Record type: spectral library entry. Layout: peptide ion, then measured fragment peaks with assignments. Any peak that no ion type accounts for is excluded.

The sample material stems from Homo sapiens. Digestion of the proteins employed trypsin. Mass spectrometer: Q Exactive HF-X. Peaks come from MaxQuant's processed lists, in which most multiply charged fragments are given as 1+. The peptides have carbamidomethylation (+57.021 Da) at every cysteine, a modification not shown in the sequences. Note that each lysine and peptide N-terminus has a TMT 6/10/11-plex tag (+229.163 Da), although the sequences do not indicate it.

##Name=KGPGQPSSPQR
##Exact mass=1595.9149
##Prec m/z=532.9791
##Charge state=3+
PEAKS
* 1596.925 -> 100 (parent)
* 926.584 -> 40 (b5)
* 898.589 -> 30 (a5)
* 175.119 -> 27 (y1)
* 671.349 -> 21 (y6)
* 1197.700 -> 19 (b8)
* 230.171 -> 18 (intact tag)
* 1110.670 -> 15 (b7)
* 1169.706 -> 11 (a8)
* 1179.689 -> 10 (b8-H2O)
* 1010.501 -> 9 (y10)
* 399.766 -> 8 (b4++)
* 322.729 -> 7 (b2++)
* 383.204 -> 7 (y3-NH3)
* 953.481 -> 6 (y9)
* 158.093 -> 4 (y1-NH3)
* 574.295 -> 3 (y5)
* 546.832 -> 3 (b7-H2O++)
* 294.218 -> 3 (b1++)
* 400.230 -> 3 (y3)
* 487.263 -> 2 (y4)
* 101.071 -> 1 (immonium Q)
Estimated confidence: 99%

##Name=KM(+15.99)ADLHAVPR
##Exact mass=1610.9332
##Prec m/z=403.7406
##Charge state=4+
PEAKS
* 856.531 -> 100 (b4-CH4SO)
* 110.071 -> 60 (immonium H)
* 442.278 -> 48 (y4)
* 579.338 -> 28 (y5)
* 255.146 -> 17 (y2-NH3)
* 272.172 -> 16 (y2)
* 230.171 -> 13 (intact tag)
* 559.435 -> 13 (a1)
* 175.119 -> 12 (y1)
* 460.768 -> 10 (b4++)
* 371.241 -> 10 (y3)
* 251.151 -> 6 (internal-LH)
* 1033.613 -> 6 (b5)
* 587.429 -> 4 (b1)
* 692.422 -> 4 (y6)
* 209.104 -> 4 (internal-HA)
* 741.505 -> 3 (b3-CH4SO)
* 223.156 -> 3 (internal-LH-CO)
* 158.093 -> 2 (y1-NH3)
* 1106.674 -> 2 (b6-CH4SO)
* 181.109 -> 2 (internal-HA-CO)
* 112.087 -> 2 (immonium R-NH3)
* 308.172 -> 2 (internal-HAV)
* 1005.620 -> 1 (a5)
* 734.465 -> 1 (b2)
* 805.501 -> 1 (b3)
* 322.188 -> 1 (internal-LHA)
* 670.466 -> 1 (b2-CH4SO)
Estimated confidence: 99%